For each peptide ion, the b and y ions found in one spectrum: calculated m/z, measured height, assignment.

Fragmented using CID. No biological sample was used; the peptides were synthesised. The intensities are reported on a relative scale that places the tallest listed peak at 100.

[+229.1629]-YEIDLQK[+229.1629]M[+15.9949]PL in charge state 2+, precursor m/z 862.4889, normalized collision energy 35
376.1901	2	y3
393.2336	8	b1
522.2761	23	b2
635.3602	14	b3
666.3757	1	y9++
674.8975	58	b7++
733.4479	12	y4
748.4152	96	b8++
750.3871	100	b4
796.9415	6	b9++
863.4712	1	b5
974.5906	40	y6
991.5298	18	b6
1089.6176	11	y7
1202.7017	11	y8
1331.7443	8	y9
1348.7877	7	b7
1495.8231	4	b8

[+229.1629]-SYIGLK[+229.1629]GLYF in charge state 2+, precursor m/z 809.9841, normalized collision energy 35
317.2022	9	b1
480.2656	22	b2
560.8602	36	b6++
589.3709	48	b7++
593.3496	20	b3
645.9129	100	b8++
650.3711	13	b4
727.4446	83	b9++
763.4551	10	b5
856.5130	18	y5
969.5970	7	y6
1026.6185	45	y7
1120.7130	2	b6
1139.7026	17	y8
1177.7345	1	b7
1290.8186	2	b8
1302.7659	12	y9

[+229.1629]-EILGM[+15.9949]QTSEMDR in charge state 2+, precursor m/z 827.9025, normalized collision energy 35
290.1459	4	y2
359.2128	82	b1
421.1864	32	y3
433.6873	4	y7++
472.2969	100	b2
550.2289	7	y4
585.3809	96	b3
592.2578	7	y10++
637.2610	54	y5
642.4024	46	b4
738.3087	36	y6
789.4378	43	b5
866.3672	25	y7
917.4964	43	b6
1013.4026	18	y8
1018.5441	21	b7
1070.4241	54	y9
1105.5760	21	b8
1183.5082	39	y10
1234.6187	29	b9
1296.5923	43	y11
1365.6592	7	b10
1480.6862	86	b11

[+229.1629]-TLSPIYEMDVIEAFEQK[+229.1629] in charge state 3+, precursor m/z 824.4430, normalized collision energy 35
331.2179	6	b1
376.2757	49	y1
390.7263	4	y4++
426.2448	1	y5++
444.3019	10	b2
490.7661	6	y6++
504.3343	46	y2
531.3340	13	b3
547.3082	3	y7++
596.8424	3	y8++
628.3867	3	b4
633.3769	59	y3
654.3558	4	y9++
719.8761	4	y10++
741.4708	26	b5
780.4453	100	y4
784.3974	10	y11++
851.4824	37	y5
904.5341	19	b6
922.4711	3	y13++
980.5250	25	y6
1014.5135	1	y15++
1033.5768	16	b7
1071.0555	3	y16++
1093.6091	16	y7
1164.6172	6	b8
1279.6442	18	b9
1378.7125	21	b10
1491.7966	25	b11
1620.8392	3	b12

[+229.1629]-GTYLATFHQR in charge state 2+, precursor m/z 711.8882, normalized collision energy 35
287.1917	16	b1
303.1775	7	y2
344.6799	7	y5++
380.1985	5	y6++
388.2393	37	b2
440.2365	21	y3
518.2722	3	y8++
551.3027	56	b3
560.8030	30	b8++
587.3049	19	y4
624.8323	79	b9++
664.3867	81	b4
688.3525	100	y5
735.4238	55	b5
759.3896	71	y6
836.4716	52	b6
872.4737	35	y7
983.5400	64	b7
1035.5370	56	y8
1120.5989	38	b8
1136.5847	24	y9
1248.6575	53	b9

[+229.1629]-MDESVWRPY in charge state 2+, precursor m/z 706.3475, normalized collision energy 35
279.1339	12	y2
361.2107	8	b1
404.2110	2	y6++
435.2350	3	y3
468.7323	1	y7++
476.2376	56	b2
567.2842	100	b7++
605.2802	19	b3
615.8105	8	b8++
621.3143	8	y4
692.3123	14	b4
720.3828	3	y5
791.3807	37	b5
807.4148	24	y6
936.4574	44	y7
977.4600	14	b6
1051.4844	12	y8
1133.5610	3	b7

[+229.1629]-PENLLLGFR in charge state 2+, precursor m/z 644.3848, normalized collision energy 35
322.1874	3	y2
327.2230	2	b1
379.2088	9	y3
456.2656	39	b2
492.2929	14	y4
570.3085	31	b3
605.3770	19	y5
683.3926	58	b4
718.4610	15	y6
796.4766	100	b5
832.5040	67	y7
909.5607	69	b6
961.5466	13	y8
966.5822	55	b7
1113.6505	39	b8

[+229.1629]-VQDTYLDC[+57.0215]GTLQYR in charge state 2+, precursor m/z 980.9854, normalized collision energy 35
329.2386	8	b1
338.1823	1	y2
449.2160	1	y7++
457.2972	9	b2
466.2408	2	y3
572.3242	54	b3
579.3250	2	y4
673.3718	9	b4
680.3726	1	y5
737.3940	5	y6
836.4351	14	b5
897.4247	100	y7
949.5192	19	b6
1012.4517	11	y8
1064.5461	76	b7
1125.5358	10	y9
1224.5768	4	b8
1281.5983	2	b9
1288.5990	9	y10
1382.6460	4	b10
1389.6467	56	y11
1495.7300	4	b11
1504.6737	10	y12
1623.7886	5	b12
1632.7323	14	y13
1786.8519	5	b13

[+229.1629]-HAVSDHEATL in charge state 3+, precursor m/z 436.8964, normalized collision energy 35
132.1019	6	y1
219.6367	2	b2++
233.1496	12	y2
269.1710	8	b3++
304.1867	3	y3
312.6870	2	b4++
367.2291	11	b1
370.2004	5	b5++
471.7300	1	y9++
503.2512	20	b7++
537.3347	2	b3
538.7698	79	b8++
589.2936	100	b9++
685.3151	1	y6
739.3936	2	b5
772.3472	13	y7

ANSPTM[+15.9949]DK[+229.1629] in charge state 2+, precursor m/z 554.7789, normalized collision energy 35
186.0873	1	b2
273.1194	4	b3
370.1721	3	b4
376.2757	10	y1
418.7229	100	y5++
462.2389	82	y6++
491.3027	10	y2
519.2604	7	y7++
618.2552	2	b6
638.3381	4	y3
733.2821	4	b7
739.3857	3	y4
836.4385	12	y5
923.4705	4	y6

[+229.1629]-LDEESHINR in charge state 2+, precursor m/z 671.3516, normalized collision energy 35
289.1619	3	y2
313.6721	3	y5++
343.2543	19	b1
378.1934	1	y6++
402.2459	4	y3
442.7147	4	y7++
458.2812	100	b2
470.7323	16	b6++
500.2281	17	y8++
527.2744	9	b7++
539.3049	12	y4
584.2958	19	b8++
587.3238	32	b3
626.3369	48	y5
716.3664	42	b4
755.3795	22	y6
803.3984	9	b5
884.4221	70	y7
940.4573	12	b6
999.4490	20	y8
1053.5414	9	b7
1167.5844	16	b8

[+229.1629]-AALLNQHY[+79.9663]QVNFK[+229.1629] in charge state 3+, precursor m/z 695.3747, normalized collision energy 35
301.2073	5	b1
372.2444	9	b2
376.2757	26	y1
485.3285	17	b3
489.2901	41	b7++
523.3442	27	y2
598.4125	19	b4
610.8049	100	b8++
622.8049	35	y7++
637.3871	82	y3
674.8342	58	b9++
686.8342	12	y8++
712.4555	19	b5
724.3685	50	b10++
736.4555	38	y4
743.8557	10	y9++
781.3899	34	b11++
800.3978	6	y10++
840.5141	48	b6
854.9241	16	b12++
856.9398	4	y11++
864.5141	47	y5
892.4583	8	y12++
977.5730	8	b7
1107.5437	25	y6
1220.6027	1	b8
1244.6027	2	y7